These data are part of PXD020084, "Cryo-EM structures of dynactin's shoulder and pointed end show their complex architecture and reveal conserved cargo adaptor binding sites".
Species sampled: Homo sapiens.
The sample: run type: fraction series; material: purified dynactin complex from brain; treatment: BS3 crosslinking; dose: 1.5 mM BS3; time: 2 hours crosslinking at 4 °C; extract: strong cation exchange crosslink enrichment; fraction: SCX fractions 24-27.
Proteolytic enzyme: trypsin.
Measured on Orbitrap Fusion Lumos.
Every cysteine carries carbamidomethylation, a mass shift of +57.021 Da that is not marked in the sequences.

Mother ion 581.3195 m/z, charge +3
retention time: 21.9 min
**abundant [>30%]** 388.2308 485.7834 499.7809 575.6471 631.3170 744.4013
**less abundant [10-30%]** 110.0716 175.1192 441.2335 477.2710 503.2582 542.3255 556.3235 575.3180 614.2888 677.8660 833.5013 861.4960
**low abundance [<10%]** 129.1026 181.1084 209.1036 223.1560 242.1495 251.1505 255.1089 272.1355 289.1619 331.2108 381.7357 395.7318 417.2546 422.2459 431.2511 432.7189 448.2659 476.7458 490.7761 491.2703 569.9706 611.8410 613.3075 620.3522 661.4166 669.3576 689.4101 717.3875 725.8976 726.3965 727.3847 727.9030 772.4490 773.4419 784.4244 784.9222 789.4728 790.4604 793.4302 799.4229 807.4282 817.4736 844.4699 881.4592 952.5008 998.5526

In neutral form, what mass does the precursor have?
(m/z − 1.00728) × 3 = 1740.937 Da.

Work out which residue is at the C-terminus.
Arginine, i.e. R.

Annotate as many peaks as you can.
{"y1 +R": 175.12, "y2 +N": 289.16, "y3 +V": 388.23, "y4 +D": 503.26, "y5 +Q": 631.32, "y6 +L": 744.40, "y7 +H": 881.46, "y7^2+": 441.23, "y8 +A": 952.50, "y12^2+": 725.90, "y13^2+ +Y": 807.43, "b3 +KYR": 448.27, "b5 +QL": 689.41, "b6 +T": 790.46, "b6^2+": 395.73, "b7 +A": 861.50, "b7^2+": 431.25, "b8 +H": 998.55, "b8^2+": 499.78, "b9^2+ +L": 556.32, "b10^2+ +Q": 620.35, "b11^2+ +D": 677.87, "b13^2+ +VN": 784.42, "y2-NH3": 272.14, "y5-H2O": 613.31, "y5-NH3": 614.29, "y6-H2O": 726.40, "y7-NH3^2+": 432.72, "y12-NH3^2+": 717.39, "b6-H2O": 772.45, "b7-NH3": 844.47, "b7-H2O^2+": 422.25, "b8-H2O^2+": 490.78, "b8-NH3^2+": 491.27, "b10-NH3^2+": 611.84, "b11-NH3^2+": 669.36, "a5": 661.42, "a7": 833.50, "prec-H2O^3+": 575.32, "prec-NH3^3+": 575.65, "int. AH-CO": 181.11, "int. AH": 209.10, "int. HL-CO": 223.16, "int. QL": 242.15, "int. HL": 251.15, "imm H": 110.07, "b13^2+ isotope": 784.92}

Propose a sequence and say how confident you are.
#1 KYRQLTAHLQDVNR, probability 0.99

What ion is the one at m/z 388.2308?
What appears at m/z 388.2308 is y3, namely the last 3 residues (VNR), charge 1+.

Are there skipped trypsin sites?
Cleavage was missed after K1 and R3, for a total of 2.